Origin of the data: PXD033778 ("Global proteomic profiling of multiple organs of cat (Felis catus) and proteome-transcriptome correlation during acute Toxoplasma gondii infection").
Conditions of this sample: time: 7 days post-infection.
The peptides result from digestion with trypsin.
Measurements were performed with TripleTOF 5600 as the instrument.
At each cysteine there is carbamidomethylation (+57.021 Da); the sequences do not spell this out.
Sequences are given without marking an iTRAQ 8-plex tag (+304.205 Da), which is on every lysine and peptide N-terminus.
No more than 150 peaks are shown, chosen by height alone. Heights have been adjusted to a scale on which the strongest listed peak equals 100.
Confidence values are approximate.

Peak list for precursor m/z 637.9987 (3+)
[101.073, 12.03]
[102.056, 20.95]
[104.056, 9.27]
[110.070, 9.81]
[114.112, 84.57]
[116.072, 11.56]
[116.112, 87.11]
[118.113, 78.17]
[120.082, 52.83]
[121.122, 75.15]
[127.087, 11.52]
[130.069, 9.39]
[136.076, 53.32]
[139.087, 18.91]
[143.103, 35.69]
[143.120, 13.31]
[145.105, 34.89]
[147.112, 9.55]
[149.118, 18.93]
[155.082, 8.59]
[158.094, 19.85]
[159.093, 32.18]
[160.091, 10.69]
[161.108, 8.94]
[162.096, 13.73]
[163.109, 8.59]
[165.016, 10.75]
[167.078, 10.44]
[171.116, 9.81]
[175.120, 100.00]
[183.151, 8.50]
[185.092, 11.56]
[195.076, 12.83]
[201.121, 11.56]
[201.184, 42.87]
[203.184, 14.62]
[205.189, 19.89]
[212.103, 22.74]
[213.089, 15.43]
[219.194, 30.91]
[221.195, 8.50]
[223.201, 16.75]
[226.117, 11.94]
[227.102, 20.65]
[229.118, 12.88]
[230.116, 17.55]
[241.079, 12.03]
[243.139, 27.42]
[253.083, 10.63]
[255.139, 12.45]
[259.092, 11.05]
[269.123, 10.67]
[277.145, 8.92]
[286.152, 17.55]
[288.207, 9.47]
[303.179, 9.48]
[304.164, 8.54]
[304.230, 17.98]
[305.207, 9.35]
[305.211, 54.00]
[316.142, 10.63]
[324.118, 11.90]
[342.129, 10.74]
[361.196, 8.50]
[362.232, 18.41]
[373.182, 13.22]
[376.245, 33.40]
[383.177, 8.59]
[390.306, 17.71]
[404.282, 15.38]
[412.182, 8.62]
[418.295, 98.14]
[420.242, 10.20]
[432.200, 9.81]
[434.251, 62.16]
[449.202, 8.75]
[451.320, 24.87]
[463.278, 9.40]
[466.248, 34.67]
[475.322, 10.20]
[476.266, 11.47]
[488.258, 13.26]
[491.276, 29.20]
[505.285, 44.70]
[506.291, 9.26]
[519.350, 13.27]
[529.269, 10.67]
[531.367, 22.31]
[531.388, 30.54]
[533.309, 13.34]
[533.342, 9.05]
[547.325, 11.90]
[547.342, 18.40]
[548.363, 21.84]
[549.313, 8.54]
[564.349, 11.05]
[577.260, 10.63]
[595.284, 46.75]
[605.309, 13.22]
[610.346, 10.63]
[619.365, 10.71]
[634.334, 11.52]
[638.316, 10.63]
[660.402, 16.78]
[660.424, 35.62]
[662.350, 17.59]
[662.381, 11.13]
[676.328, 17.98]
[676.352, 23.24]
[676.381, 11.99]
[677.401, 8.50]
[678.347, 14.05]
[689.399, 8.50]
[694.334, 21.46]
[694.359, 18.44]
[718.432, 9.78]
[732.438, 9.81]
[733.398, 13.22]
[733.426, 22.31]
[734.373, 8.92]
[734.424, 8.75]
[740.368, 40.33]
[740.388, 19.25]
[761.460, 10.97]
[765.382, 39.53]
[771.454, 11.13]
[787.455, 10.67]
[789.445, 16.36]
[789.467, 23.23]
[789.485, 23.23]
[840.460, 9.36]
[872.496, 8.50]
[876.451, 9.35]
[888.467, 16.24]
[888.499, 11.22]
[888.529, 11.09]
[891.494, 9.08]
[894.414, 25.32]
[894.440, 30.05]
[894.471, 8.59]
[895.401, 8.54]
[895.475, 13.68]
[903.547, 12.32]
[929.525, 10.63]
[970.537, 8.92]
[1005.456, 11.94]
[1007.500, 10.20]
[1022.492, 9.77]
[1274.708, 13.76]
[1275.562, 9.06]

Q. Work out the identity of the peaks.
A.
175.120	y1 +R
303.179	y2 +Q
466.248	y3 +Y
595.284	y4 +E
694.359	y5 +V
765.382	y6 +A
894.440	y7 +E
1022.492	y8 +Q
418.295	b1 +I
531.388	b2 +L
660.424	b3 +E
789.467	b4 +E
158.094	y1-NH3
286.152	y2-NH3
676.352	y5-H2O
1005.456	y8-NH3
771.454	b4-H2O
872.496	b5-H2O
390.306	a1
102.056	immonium E
136.076	immonium Y
305.211	intact tag
114.112	reporter ion
116.112	reporter ion
118.113	reporter ion
121.122	reporter ion

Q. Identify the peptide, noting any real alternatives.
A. ILEETQEAVEYQR [99%]

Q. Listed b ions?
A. b1, b2, b3 and b4.

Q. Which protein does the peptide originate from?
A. Charged multivesicular body protein 6 (CHMP6, A0ABI7ZRT6), residues 126 to 138.